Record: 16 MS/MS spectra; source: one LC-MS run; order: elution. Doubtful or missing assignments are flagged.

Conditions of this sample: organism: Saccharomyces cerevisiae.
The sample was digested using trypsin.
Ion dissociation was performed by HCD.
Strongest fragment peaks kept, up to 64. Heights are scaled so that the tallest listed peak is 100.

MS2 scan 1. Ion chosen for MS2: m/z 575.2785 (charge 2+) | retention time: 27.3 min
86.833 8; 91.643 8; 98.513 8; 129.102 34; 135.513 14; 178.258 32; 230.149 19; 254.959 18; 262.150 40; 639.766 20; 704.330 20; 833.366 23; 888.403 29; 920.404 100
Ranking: {"TKSEQQADSR": "90%"}
Modifications: none
Molecular formula: C44H76N16O20
Monoisotopic mass: 1148.5422 Da
Precursor error: +0.2 ppm
Bond coverage: 4 of 9
Assigned peaks: 230.149 -> b(2), 262.150 -> y(2), 704.330 -> y(6), 833.366 -> y(7), 888.403 -> b(8), 920.404 -> y(8)

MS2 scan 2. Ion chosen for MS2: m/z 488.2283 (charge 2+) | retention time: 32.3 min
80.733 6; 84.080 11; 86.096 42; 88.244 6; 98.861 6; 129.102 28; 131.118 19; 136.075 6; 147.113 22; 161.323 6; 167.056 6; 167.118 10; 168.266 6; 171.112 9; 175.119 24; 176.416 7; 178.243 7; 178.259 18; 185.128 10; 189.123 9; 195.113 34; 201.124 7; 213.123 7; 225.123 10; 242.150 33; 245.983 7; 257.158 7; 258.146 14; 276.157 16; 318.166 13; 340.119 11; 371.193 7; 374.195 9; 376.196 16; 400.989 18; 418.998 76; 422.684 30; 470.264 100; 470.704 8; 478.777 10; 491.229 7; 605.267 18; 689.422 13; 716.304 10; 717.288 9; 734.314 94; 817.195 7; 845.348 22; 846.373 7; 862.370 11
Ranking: {"LQENDSNR": "99%"}
Modifications: none
Molecular formula: C37H62N14O17
Monoisotopic mass: 974.4417 Da
Precursor error: +0.3 ppm
Bond coverage: 6 of 7
Assigned peaks: 86.096 -> immonium L/I, 175.119 -> y(1), 225.123 -> b(2)-NH3, 242.150 -> b(2), 371.193 -> b(3), 376.196 -> y(3), 422.684 -> y(7)-H2O++, 491.229 -> y(4), 605.267 -> y(5), 716.304 -> y(6)-H2O, 717.288 -> y(6)-NH3, 734.314 -> y(6), 845.348 -> y(7)-NH3, 862.370 -> y(7)

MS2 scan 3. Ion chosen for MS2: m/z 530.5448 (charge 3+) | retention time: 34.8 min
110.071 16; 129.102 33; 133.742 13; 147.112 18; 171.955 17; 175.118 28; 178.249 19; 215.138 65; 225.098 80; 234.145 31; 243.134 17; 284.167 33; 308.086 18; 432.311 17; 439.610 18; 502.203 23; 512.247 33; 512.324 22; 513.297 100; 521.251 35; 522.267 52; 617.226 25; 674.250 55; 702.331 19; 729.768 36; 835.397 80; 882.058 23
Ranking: {"LENDDDDDHDTASK": "90%"}
Modifications: none
Molecular formula: C61H92N18O32
Monoisotopic mass: 1588.6125 Da
Precursor error: +0.0 ppm
Bond coverage: 6 of 13
Assigned peaks: 110.071 -> immonium H, 129.102 -> y(1)-H2O, 147.112 -> y(1), 215.138 -> a(2), 234.145 -> y(2), 243.134 -> b(2), 502.203 -> y(9)++, 521.251 -> y(5), 617.226 -> y(11)++, 674.250 -> y(12)++, 729.768 -> y(13)-H2O++

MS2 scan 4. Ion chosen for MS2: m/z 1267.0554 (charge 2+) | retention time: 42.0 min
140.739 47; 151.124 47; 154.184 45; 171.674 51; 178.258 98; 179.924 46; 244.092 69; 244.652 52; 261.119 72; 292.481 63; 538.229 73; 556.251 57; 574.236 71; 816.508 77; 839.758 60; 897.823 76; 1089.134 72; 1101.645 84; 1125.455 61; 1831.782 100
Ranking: {"AGDASTAKPPPNSTNSSGADNSASSNQ": "60%"}
Assigned peaks: 244.092 -> b(3), 261.119 -> y(2), 574.236 -> b(7), 1831.782 -> y(19)

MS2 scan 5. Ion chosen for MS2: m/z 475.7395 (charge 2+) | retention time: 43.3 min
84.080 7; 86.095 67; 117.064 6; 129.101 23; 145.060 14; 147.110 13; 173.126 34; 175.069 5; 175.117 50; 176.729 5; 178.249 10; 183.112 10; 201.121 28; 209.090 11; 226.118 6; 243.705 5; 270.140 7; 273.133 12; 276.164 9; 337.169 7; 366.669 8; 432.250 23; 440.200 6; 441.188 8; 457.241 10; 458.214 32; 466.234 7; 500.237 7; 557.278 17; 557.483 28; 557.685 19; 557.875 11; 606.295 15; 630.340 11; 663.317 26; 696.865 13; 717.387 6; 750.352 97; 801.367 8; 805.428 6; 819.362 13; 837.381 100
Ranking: {"ISSGC[+71.0371]GVTR": "90%"}
Assigned peaks: 86.095 -> immonium L/I, 117.064 -> internal SG-CO, 145.060 -> internal SG, 173.126 -> a(2), 175.069 -> internal SS, 175.117 -> y(1), 183.112 -> b(2)-H2O, 201.121 -> b(2), 270.140 -> b(3)-H2O, 276.164 -> y(2), 366.669 -> y(7)-H2O++, 432.250 -> y(4), 606.295 -> y(5), 663.317 -> y(6), 750.352 -> y(7), 819.362 -> y(8)-H2O, 837.381 -> y(8)

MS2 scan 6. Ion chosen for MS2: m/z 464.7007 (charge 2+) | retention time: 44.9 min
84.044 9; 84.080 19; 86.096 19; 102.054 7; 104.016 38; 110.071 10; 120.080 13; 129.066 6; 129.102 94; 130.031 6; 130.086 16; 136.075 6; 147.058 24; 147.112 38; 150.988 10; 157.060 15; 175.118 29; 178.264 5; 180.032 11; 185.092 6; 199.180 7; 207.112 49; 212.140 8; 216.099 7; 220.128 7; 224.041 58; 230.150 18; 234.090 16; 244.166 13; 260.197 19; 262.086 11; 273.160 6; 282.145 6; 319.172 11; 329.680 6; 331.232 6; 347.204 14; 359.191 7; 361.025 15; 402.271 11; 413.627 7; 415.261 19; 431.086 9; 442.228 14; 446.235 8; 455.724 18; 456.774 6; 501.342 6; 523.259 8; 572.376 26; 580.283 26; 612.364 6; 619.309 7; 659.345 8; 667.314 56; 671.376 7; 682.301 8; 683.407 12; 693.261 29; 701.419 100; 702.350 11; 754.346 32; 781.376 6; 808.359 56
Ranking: {"C[+71.0371]SSGGFGSR": "90%"}
Assigned peaks: 120.080 -> immonium F, 147.058 -> a(1), 175.118 -> y(1), 234.090 -> a(2), 262.086 -> b(2), 319.172 -> y(3), 523.259 -> y(5), 580.283 -> y(6), 667.314 -> y(7), 754.346 -> y(8)

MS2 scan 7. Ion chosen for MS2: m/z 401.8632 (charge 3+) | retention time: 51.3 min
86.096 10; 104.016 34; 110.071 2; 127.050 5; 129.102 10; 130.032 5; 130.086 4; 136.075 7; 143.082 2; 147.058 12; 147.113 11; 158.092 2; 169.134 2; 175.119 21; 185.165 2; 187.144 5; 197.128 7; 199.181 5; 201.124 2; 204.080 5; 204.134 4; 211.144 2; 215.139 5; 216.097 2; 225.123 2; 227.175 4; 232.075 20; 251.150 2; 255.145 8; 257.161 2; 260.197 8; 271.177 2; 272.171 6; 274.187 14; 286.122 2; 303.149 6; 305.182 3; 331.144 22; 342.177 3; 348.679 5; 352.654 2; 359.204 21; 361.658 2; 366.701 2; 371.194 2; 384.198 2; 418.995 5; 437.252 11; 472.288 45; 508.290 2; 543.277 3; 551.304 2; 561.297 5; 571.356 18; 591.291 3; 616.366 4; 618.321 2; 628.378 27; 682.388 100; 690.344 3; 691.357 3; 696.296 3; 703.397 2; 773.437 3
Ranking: {"TLHDDNAYVR": "99%"}
Modifications: none
Molecular formula: C51H78N16O18
Monoisotopic mass: 1202.5680 Da
Precursor error: -0.2 ppm
Bond coverage: 5 of 9
Assigned peaks: 86.096 -> immonium L/I, 110.071 -> immonium H, 136.075 -> immonium Y, 158.092 -> y(1)-NH3, 175.119 -> y(1), 187.144 -> a(2), 197.128 -> b(2)-H2O, 215.139 -> b(2), 257.161 -> y(2)-NH3, 274.187 -> y(2), 437.252 -> y(3), 508.290 -> y(4), 696.296 -> b(6)

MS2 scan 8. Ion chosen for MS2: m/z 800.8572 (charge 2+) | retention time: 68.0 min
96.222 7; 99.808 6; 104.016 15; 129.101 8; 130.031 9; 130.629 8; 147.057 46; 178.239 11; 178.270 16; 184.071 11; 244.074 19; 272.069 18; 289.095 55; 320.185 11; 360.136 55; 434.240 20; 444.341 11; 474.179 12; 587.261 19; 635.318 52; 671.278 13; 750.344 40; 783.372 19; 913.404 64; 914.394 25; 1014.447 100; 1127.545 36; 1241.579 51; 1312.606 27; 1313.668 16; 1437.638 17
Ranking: {"C[+71.0371]NANLTYDSNC[+71.0371]LK": "90%"}
Assigned peaks: 129.101 -> y(1)-H2O, 147.057 -> a(1), 272.069 -> b(2)-NH3, 289.095 -> b(2), 360.136 -> b(3), 434.240 -> y(3), 474.179 -> b(4), 587.261 -> b(5), 635.318 -> y(5), 671.278 -> b(6)-NH3, 750.344 -> y(6), 913.404 -> y(7), 1014.447 -> y(8), 1127.545 -> y(9), 1241.579 -> y(10), 1312.606 -> y(11)

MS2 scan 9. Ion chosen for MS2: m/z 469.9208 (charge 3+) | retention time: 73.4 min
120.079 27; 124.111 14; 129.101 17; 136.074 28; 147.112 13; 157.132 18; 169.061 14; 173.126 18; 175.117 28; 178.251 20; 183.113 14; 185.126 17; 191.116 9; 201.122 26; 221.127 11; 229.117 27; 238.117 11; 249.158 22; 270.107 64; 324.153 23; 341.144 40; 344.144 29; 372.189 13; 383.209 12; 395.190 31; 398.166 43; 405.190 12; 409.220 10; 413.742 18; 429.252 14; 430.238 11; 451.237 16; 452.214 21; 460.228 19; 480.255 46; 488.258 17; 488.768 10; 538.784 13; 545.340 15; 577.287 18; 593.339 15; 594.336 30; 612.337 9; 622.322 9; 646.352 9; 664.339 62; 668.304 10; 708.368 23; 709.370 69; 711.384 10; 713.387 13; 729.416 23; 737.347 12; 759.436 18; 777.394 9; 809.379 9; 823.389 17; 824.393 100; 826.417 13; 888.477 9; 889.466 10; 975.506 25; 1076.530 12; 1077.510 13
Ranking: {"LAFTSEDVEIKR": "90%"}
Modifications: none
Molecular formula: C62H102N16O21
Monoisotopic mass: 1406.7405 Da
Precursor error: +0.0 ppm
Bond coverage: 7 of 11
Assigned peaks: 120.079 -> immonium F, 157.132 -> a(2), 175.117 -> y(1), 185.126 -> b(2), 488.258 -> y(8)++, 538.784 -> y(9)++, 545.340 -> y(4), 759.436 -> y(6), 888.477 -> y(7), 975.506 -> y(8)

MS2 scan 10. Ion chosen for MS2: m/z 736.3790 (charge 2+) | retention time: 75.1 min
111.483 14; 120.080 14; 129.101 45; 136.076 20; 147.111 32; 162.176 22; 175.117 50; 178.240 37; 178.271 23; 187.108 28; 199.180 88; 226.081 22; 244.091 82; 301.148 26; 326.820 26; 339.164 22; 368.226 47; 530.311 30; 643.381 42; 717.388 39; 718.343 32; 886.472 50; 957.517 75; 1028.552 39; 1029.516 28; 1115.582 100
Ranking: {"ENISAANELIQNR": "99%"}
Modifications: none
Molecular formula: C60H102N20O23
Monoisotopic mass: 1470.7427 Da
Precursor error: +0.5 ppm
Bond coverage: 8 of 12
Assigned peaks: 175.117 -> y(1), 226.081 -> b(2)-H2O, 244.091 -> b(2), 339.164 -> b(3)-H2O, 530.311 -> y(4), 643.381 -> y(5), 886.472 -> y(7), 957.517 -> y(8), 1028.552 -> y(9), 1115.582 -> y(10)

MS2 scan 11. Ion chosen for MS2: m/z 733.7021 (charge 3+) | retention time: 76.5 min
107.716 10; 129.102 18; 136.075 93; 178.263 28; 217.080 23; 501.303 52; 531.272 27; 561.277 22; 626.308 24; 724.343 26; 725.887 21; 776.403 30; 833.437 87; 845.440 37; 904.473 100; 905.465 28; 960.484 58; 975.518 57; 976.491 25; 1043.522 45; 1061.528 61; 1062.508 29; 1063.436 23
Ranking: {"REEIFGLDTYAAGSTSPKEK": "90%"}
Modifications: none
Molecular formula: C96H151N25O34
Monoisotopic mass: 2198.0855 Da
Precursor error: -0.5 ppm
Bond coverage: 8 of 19
Assigned peaks: 129.102 -> y(1)-H2O, 136.075 -> immonium Y, 217.080 -> internal DT, 501.303 -> y(4), 531.272 -> b(9)++, 561.277 -> y(11)-NH3++, 776.403 -> y(7), 833.437 -> y(8), 845.440 -> b(7), 904.473 -> y(9), 960.484 -> b(8), 975.518 -> y(10), 1043.522 -> b(9)-H2O, 1061.528 -> b(9)

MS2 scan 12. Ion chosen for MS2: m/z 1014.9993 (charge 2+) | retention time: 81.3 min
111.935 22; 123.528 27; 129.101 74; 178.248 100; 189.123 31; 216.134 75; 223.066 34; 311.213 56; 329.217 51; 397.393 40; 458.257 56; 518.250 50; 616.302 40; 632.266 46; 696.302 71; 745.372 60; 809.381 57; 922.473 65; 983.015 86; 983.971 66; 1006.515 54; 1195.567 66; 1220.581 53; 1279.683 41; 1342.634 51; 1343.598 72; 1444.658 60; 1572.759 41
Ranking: {"SKLEQTFGSELLNSM[+15.9949]SNK": "90%"}
Modifications: oxidation on M15
Molecular formula: C85H141N23O32S
Monoisotopic mass: 2027.9834 Da
Precursor error: +0.3 ppm
Bond coverage: 8 of 17
Assigned peaks: 129.101 -> y(1)-H2O, 216.134 -> b(2), 311.213 -> b(3)-H2O, 329.217 -> b(3), 458.257 -> b(4), 696.302 -> y(6), 809.381 -> y(7), 922.473 -> y(8), 1195.567 -> y(11), 1342.634 -> y(12)

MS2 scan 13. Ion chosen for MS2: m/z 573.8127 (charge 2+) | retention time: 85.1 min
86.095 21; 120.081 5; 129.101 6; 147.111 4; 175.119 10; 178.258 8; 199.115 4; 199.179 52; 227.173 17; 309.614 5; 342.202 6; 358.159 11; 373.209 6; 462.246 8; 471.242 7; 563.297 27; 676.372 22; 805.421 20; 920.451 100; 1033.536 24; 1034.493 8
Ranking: {"ILDELTLC[+71.0371]R": "90%"}
Assigned peaks: 86.095 -> immonium L/I, 175.119 -> y(1), 199.179 -> a(2), 227.173 -> b(2), 342.202 -> b(3), 358.159 -> internal LDE, 462.246 -> y(3), 471.242 -> b(4), 563.297 -> y(4), 676.372 -> y(5), 805.421 -> y(6), 920.451 -> y(7), 1033.536 -> y(8)

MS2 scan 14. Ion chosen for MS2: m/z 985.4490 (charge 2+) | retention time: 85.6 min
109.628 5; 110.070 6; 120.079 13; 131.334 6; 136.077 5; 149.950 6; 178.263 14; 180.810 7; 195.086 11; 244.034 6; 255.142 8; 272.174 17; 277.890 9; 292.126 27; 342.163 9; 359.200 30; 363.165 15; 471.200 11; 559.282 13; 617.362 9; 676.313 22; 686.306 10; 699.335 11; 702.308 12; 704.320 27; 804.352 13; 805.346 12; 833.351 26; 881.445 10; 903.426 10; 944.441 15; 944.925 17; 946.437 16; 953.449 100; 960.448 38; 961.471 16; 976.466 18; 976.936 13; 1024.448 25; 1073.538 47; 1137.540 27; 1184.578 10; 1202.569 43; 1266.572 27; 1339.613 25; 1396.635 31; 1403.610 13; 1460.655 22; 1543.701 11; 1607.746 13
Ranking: {"SGFAFGHELGNM[+15.9949]FAESPR": "99%"}
Modifications: oxidation on M12
Molecular formula: C87H124N24O27S
Monoisotopic mass: 1968.8788 Da
Precursor error: +2.3 ppm
Bond coverage: 10 of 17
Assigned peaks: 110.070 -> immonium H, 120.079 -> immonium F, 195.086 -> internal GH, 255.142 -> y(2)-NH3, 272.174 -> y(2), 292.126 -> b(3), 359.200 -> y(3), 363.165 -> b(4), 471.200 -> internal FGHE, 559.282 -> y(5), 676.313 -> a(7), 686.306 -> b(7)-H2O, 702.308 -> y(12)++, 704.320 -> b(7), 804.352 -> y(14)++, 833.351 -> b(8), 903.426 -> y(8)-CH4SO, 946.437 -> b(9), 953.449 -> prec-CH4SO++, 960.448 -> y(9)-CH4SO, 976.936 -> prec-NH3++, 1024.448 -> y(9), 1073.538 -> y(10)-CH4SO, 1137.540 -> y(10), 1202.569 -> y(11)-CH4SO, 1266.572 -> y(11), 1403.610 -> y(12), 1460.655 -> y(13), 1607.746 -> y(14)

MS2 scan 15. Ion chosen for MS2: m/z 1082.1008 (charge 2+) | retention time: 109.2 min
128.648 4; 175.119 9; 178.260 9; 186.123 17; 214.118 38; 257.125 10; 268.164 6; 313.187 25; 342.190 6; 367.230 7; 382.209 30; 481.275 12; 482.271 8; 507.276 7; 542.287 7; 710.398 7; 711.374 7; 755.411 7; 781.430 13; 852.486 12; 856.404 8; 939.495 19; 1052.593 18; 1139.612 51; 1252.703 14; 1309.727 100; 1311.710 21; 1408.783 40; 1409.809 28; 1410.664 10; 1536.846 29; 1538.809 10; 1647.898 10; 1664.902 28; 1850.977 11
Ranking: {"NVVSVQQVGLSLSAAQFLFR": "99%"}
Modifications: none
Molecular formula: C98H159N27O28
Monoisotopic mass: 2162.1848 Da
Precursor error: +1.0 ppm
Bond coverage: 14 of 19
Assigned peaks: 175.119 -> y(1), 186.123 -> a(2), 214.118 -> b(2), 257.125 -> internal QQ, 313.187 -> b(3), 382.209 -> b(4)-H2O, 481.275 -> b(5)-H2O, 710.398 -> y(5), 755.411 -> b(7), 781.430 -> y(6), 852.486 -> y(7), 939.495 -> y(8), 1052.593 -> y(9), 1139.612 -> y(10), 1252.703 -> y(11), 1309.727 -> y(12), 1311.710 -> b(13), 1408.783 -> y(13), 1536.846 -> y(14), 1647.898 -> y(15)-NH3, 1664.902 -> y(15), 1850.977 -> y(17)

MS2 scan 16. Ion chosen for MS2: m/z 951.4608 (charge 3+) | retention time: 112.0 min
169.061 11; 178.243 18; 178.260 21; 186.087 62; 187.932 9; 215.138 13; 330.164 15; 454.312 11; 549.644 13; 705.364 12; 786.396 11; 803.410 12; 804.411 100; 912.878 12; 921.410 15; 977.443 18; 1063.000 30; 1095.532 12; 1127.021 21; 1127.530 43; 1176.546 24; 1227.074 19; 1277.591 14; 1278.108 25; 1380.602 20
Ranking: {"GQLTTVEGLLSEMIDDLSQDQEM[+15.9949]RK": "85%", "GQLTTVEGLLSEM[+15.9949]IDDLSQDQEMRK": "5%"}
The fragments leave the site open.
Modifications: oxidation on M23
Molecular formula: C117H198N32O46S2
Monoisotopic mass: 2851.3579 Da
Precursor error: +0.9 ppm
Bond coverage: 8 of 24
Assigned peaks (top candidate): 169.061 -> b(2)-NH3, 186.087 -> b(2), 330.164 -> internal TVE, 786.396 -> b(8), 977.443 -> y(16)++, 1127.021 -> y(19)++, 1127.530 -> y(19)++ iso1, 1176.546 -> y(20)++, 1227.074 -> y(21)++, 1277.591 -> y(22)++, 1380.602 -> y(11)